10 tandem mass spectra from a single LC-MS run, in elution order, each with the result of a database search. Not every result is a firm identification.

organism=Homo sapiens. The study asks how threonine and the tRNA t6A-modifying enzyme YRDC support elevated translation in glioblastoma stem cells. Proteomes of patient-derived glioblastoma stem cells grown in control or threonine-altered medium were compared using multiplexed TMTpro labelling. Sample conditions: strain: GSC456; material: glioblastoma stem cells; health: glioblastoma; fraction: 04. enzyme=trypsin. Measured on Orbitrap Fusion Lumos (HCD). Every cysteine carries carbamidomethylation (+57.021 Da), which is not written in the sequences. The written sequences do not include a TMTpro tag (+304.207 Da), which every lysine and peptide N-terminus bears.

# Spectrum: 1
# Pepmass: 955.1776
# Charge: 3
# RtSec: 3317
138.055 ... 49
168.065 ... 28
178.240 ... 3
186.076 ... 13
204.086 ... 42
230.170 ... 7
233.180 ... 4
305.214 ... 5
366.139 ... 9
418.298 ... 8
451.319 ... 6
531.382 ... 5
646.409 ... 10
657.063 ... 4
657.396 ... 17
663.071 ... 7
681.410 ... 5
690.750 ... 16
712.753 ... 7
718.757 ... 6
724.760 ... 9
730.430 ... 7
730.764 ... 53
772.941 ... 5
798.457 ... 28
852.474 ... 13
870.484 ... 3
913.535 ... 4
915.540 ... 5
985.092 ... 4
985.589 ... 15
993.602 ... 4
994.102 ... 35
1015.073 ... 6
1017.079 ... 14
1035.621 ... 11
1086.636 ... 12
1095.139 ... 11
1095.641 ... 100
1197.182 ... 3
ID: LIDNNKTEK plus an N-glycan near 876 Da; its composition is open, probability 90%
Annotated peaks: Y1++ at 1095.641, Y1+++ at 730.764, ox HexNAc fragment at 138.055, ox HexNAc at 204.086, Y0++ at 994.102, Y2+++ at 798.457, ox HexNAc-2H2O at 168.065, ox HexNAc-H2O at 186.076, Y3+++ at 852.474, b3 at 646.409, ox HexHexNAc at 366.139, b1 at 418.298, Y0+++ at 663.071, y1 at 451.319, y3 at 681.410, b2 at 531.382, cleaved tag at 305.214, Y2++ at 1197.182

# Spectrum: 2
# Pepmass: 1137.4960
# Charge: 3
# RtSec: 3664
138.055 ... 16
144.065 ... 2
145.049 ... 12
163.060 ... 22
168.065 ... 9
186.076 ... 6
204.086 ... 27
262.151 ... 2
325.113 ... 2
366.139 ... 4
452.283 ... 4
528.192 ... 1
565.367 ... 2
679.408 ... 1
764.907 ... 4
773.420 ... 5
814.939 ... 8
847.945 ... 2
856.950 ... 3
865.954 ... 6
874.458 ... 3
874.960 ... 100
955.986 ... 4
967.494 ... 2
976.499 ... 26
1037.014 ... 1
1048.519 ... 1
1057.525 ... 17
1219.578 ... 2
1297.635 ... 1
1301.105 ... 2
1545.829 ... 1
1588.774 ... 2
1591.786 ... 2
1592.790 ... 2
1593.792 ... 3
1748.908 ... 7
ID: FINYN(HexNAc2Hex9)QTVSR, probability 90%
Calculated mass: 3409.4613 Da; Organism: Homo sapiens
Annotated peaks: Y1++ at 874.960, ox HexNAc at 204.086, Y2++ at 976.499, Y3++ at 1057.525, ox HexNAc fragment at 138.055, ox HexNAc-2H2O at 168.065, Y1 at 1748.908, ox HexNAc-H2O at 186.076, Y0++ at 773.420, ox HexHexNAc at 366.139, b1 at 452.283, b2 at 565.367, Y5++ at 1219.578, ox HexNAc fragment at 144.065, y2 at 262.151, b3 at 679.408, Y0 at 1545.829, ox Hex2HexNAc at 528.192

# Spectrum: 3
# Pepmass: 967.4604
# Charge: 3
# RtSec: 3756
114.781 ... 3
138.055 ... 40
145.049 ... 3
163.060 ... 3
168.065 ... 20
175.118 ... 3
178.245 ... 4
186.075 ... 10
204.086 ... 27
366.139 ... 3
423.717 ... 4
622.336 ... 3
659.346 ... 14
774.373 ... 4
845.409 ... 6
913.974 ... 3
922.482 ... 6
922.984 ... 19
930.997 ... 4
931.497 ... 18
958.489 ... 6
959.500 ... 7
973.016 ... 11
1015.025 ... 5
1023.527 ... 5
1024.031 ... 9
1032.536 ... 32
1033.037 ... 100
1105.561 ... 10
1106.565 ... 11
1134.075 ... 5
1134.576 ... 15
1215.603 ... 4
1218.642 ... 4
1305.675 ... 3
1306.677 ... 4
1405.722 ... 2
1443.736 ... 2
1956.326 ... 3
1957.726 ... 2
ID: N(HexNAc2Hex3Fuc1)HSIFLADINQER with an M+1 precursor, probability 90%
Calculated mass: 2898.3566 Da; Organism: Homo sapiens
Annotated peaks: Y1++ isotope at 1033.037, ox HexNAc fragment at 138.055, Y1++ at 1032.536, ox HexNAc at 204.086, ox HexNAc-2H2O at 168.065, Y0++ isotope at 931.497, Y2++ isotope at 1134.576, y5 at 659.346, y9 isotope at 1106.565, ox HexNAc-H2O at 186.075, y9 at 1105.561, y8 isotope at 959.500, y7 at 845.409, y8 at 958.489, Y2++ at 1134.075, y10 at 1218.642, y6 at 774.373, y11 isotope at 1306.677, Y0++ at 930.997, y11 at 1305.675, ox HexHexNAc at 366.139, y1 at 175.118

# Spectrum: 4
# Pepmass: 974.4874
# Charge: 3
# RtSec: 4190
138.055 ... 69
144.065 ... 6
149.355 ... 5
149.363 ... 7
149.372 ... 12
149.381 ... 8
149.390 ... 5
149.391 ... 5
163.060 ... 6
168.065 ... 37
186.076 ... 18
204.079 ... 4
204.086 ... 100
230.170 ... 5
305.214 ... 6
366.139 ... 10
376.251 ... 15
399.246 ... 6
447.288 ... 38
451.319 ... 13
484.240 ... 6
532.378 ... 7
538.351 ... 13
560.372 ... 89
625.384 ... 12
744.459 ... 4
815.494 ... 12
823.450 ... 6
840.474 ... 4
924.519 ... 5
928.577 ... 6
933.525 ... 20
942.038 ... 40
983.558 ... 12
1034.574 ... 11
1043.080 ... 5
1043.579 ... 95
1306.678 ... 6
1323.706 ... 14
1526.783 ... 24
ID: AAIPSALDTNSSK plus an N-glycan near 1038 Da; its composition is open, probability 90%
Annotated peaks: ox HexNAc at 204.086, Y1++ at 1043.579, b3 at 560.372, ox HexNAc fragment at 138.055, Y0++ at 942.038, b2 at 447.288, ox HexNAc-2H2O at 168.065, ox HexNAc-H2O at 186.076, b1 at 376.251, y10 at 1323.706, y1 at 451.319, y2 at 538.351, b6 at 815.494, y3 at 625.384, ox HexHexNAc at 366.139, a3 at 532.378, PSALD internal at 484.240, cleaved tag at 305.214, y10-NH3 at 1306.678, y5-NH3 at 823.450, b7 at 928.577, ox HexNAc fragment at 144.065, b5 at 744.459, y5 at 840.474

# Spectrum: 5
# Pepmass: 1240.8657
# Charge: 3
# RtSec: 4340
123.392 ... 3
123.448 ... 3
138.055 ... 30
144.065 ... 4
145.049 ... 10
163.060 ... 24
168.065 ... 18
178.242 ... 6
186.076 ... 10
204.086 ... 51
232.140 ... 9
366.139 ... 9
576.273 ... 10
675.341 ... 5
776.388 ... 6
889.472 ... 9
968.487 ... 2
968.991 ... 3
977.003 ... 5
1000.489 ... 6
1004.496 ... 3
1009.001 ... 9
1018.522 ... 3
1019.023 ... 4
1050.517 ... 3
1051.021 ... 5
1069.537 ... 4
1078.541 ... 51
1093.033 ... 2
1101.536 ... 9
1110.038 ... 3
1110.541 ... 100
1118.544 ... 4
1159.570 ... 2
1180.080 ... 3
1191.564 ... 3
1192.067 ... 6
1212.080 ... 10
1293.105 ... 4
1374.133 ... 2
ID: N(HexNAc2Hex8)M(ox)SFVNDLTVTQDGR with an M+1 precursor, probability 90%
Calculated mass: 3718.5720 Da; Organism: Homo sapiens
Annotated peaks: ox HexNAc at 204.086, ox HexNAc fragment at 138.055, ox HexNAc-2H2O at 168.065, Y2++ at 1212.080, ox HexNAc-H2O at 186.076, y5 at 576.273, y8 at 889.472, Y0++ at 1009.001, ox HexHexNAc at 366.139, y2 at 232.140, y7 at 776.388, y6 at 675.341, y10 at 1118.544, Y3++ at 1293.105, ox HexNAc fragment at 144.065, y9 at 1004.496, Y4++ at 1374.133

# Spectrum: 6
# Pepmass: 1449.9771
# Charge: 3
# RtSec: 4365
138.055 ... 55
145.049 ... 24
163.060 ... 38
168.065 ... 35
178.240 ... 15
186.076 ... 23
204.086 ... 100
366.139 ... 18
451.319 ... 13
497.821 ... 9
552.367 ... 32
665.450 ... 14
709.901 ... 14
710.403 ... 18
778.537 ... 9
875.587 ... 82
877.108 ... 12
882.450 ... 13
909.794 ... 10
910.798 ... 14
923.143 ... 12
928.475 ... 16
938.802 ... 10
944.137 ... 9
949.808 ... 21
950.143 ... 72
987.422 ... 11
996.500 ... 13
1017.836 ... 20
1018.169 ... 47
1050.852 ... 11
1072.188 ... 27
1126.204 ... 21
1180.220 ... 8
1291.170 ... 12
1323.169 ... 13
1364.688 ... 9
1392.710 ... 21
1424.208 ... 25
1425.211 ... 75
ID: unknown

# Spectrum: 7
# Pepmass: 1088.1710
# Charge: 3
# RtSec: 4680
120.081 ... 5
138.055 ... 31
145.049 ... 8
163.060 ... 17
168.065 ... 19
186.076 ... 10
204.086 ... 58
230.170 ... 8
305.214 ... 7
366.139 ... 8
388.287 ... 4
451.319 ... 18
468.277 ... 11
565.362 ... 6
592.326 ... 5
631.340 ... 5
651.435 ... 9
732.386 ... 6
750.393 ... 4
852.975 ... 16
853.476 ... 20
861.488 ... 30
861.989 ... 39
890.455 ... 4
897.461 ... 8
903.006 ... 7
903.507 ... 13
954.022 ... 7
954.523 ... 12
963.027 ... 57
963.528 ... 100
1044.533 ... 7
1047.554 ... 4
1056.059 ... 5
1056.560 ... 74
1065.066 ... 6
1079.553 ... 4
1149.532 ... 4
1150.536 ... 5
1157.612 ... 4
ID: SAEGTFFIN(HexNAc2Hex7)K, probability 90%
Calculated mass: 3261.4930 Da; Organism: Homo sapiens
Annotated peaks: Y1++ isotope at 963.528, ox HexNAc at 204.086, Y1++ at 963.027, Y0++ isotope at 861.989, ox HexNAc fragment at 138.055, Y0++ at 861.488, ox HexNAc-2H2O at 168.065, y1 at 451.319, ox HexNAc-H2O at 186.076, ox HexHexNAc at 366.139, b6 at 897.461, b7 at 1044.533, cleaved tag at 305.214, y2 at 565.362, b5-H2O at 732.386, b4-H2O at 631.340, b3 at 592.326, immonium F at 120.081, b5 at 750.393, b8 at 1157.612

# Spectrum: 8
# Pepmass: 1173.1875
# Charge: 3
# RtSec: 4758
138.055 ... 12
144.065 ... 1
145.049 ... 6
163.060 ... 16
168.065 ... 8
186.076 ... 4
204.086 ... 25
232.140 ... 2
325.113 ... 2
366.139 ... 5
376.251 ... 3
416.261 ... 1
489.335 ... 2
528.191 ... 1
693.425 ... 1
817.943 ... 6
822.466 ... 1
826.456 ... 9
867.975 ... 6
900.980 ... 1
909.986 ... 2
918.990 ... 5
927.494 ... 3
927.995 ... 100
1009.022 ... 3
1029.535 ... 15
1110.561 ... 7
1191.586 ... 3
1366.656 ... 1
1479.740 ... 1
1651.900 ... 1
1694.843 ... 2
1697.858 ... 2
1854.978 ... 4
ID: ALGFEN(HexNAc2Hex9)ATQALGR with an M+1 precursor, probability 90%
Calculated mass: 3515.5356 Da; Organism: Homo sapiens
Annotated peaks: Y1++ at 927.995, ox HexNAc at 204.086, Y2++ at 1029.535, ox HexNAc fragment at 138.055, Y0++ at 826.456, ox HexNAc-2H2O at 168.065, Y3++ at 1110.561, ox HexHexNAc at 366.139, ox HexNAc-H2O at 186.076, Y1 at 1854.978, b1 at 376.251, Y4++ at 1191.586, y2 at 232.140, b2 at 489.335, ox HexNAc fragment at 144.065, b5 at 822.466, y4 at 416.261, b4 at 693.425, ox Hex2HexNAc at 528.191, Y0 at 1651.900

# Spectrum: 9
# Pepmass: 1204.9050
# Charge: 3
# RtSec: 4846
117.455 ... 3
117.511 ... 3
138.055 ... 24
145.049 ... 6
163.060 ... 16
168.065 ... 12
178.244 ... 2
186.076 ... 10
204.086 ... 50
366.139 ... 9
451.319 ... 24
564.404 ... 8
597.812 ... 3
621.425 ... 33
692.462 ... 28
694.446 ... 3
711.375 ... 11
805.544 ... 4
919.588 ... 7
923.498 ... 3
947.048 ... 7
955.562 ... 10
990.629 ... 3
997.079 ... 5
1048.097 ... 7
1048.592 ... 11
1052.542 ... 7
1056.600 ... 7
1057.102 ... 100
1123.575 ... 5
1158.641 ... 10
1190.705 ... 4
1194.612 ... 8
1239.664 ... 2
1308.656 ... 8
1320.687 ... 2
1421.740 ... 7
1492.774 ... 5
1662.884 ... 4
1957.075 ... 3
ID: N(HexNAc2Hex8)STIEAANLAGLK, probability 90%
Calculated mass: 3611.6943 Da; Organism: Homo sapiens
Annotated peaks: Y1++ at 1057.102, ox HexNAc at 204.086, y3 at 621.425, y4 at 692.462, y1 at 451.319, ox HexNAc fragment at 138.055, ox HexNAc-2H2O at 168.065, ox HexNAc-H2O at 186.076, Y2++ at 1158.641, Y0++ at 955.562, ox HexHexNAc at 366.139, y2 at 564.404, y6 at 919.588, y9 at 1190.705, y5 at 805.544, y7 at 990.629, Y4++ at 1320.687, Y3++ at 1239.664

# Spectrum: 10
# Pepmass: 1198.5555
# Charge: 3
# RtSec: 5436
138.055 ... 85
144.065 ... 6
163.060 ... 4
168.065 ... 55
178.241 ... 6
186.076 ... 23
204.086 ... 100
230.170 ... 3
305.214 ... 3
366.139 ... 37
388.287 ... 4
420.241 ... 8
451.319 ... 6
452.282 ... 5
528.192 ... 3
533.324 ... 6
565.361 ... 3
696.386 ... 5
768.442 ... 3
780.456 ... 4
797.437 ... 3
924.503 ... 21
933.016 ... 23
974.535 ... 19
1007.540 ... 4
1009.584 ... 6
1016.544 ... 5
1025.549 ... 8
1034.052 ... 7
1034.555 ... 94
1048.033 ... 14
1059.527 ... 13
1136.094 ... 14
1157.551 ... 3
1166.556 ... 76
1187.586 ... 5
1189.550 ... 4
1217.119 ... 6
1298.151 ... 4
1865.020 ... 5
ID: DIYTFDGALN(HexNAc3Hex6Fuc1)K with an M+1 precursor, probability 90%
Calculated mass: 3591.6357 Da; Organism: Homo sapiens
Annotated peaks: ox HexNAc at 204.086, Y1++ at 1034.555, ox HexNAc fragment at 138.055, ox HexNAc-2H2O at 168.065, ox HexHexNAc at 366.139, Y0++ at 933.016, ox HexNAc-H2O at 186.076, Y2++ at 1136.094, b6 at 1059.527, b1 at 420.241, ox HexNAc fragment at 144.065, b2 at 533.324, Y3++ at 1217.119, y1 at 451.319, b3 at 696.386, b8 at 1187.586, Y0 at 1865.020, Y4++ at 1298.151, ox Hex2HexNAc at 528.192, y2 at 565.361, b4 at 797.437, cleaved tag at 305.214